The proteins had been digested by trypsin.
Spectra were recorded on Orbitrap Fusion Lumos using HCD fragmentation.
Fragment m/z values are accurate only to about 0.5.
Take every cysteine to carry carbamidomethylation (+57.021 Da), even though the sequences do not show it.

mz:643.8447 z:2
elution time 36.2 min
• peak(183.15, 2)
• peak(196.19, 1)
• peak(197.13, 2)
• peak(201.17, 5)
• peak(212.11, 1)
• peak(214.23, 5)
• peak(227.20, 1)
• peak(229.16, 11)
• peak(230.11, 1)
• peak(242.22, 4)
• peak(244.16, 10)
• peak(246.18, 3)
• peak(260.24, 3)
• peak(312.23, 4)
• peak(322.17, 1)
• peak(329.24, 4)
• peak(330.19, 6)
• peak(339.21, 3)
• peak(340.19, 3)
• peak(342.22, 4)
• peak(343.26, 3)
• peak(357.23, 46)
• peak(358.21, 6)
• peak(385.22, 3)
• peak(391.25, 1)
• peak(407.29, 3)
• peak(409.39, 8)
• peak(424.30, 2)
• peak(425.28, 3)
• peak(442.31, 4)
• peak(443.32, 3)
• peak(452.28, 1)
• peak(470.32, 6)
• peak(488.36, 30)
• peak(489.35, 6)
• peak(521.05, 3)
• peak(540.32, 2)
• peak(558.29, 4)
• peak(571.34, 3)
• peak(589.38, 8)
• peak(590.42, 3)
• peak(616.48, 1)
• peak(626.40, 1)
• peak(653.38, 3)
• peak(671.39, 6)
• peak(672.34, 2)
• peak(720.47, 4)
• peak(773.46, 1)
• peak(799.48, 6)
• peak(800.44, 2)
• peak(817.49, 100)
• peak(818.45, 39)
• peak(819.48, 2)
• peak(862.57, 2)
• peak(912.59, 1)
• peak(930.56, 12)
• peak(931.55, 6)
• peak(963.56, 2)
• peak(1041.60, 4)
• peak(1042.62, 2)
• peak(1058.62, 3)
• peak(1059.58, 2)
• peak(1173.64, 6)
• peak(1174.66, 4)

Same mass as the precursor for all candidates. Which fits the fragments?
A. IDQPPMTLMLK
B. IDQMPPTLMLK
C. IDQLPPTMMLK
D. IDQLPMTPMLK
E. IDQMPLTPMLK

Answer: D
Matched b and y ions: 7 for A, 9 for B, 12 for C, 14 for D and 10 for E.

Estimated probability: 99%
Ion assignments: 817.49 -> y7; 357.23 -> b3; 818.45 -> y7 isotope; 488.36 -> y4; 930.56 -> y8; 229.16 -> b2; 409.39 -> y7++; 589.38 -> y5; 1173.64 -> y10; 931.55 -> y8 isotope; 358.21 -> b3 isotope; 489.35 -> y4 isotope; 201.17 -> a2; 442.31 -> a4; 1174.66 -> y10 isotope; 1041.60 -> y9-NH3; 329.24 -> a3; 720.47 -> y6; 242.22 -> y2-H2O; 260.24 -> y2; 339.21 -> b3-H2O; 571.34 -> y5-H2O; 1058.62 -> y9; 590.42 -> y5 isotope; 1042.62 -> y9-NH3 isotope; 1059.58 -> y9 isotope; 391.25 -> y3; 452.28 -> b4-H2O; 912.59 -> y8-H2O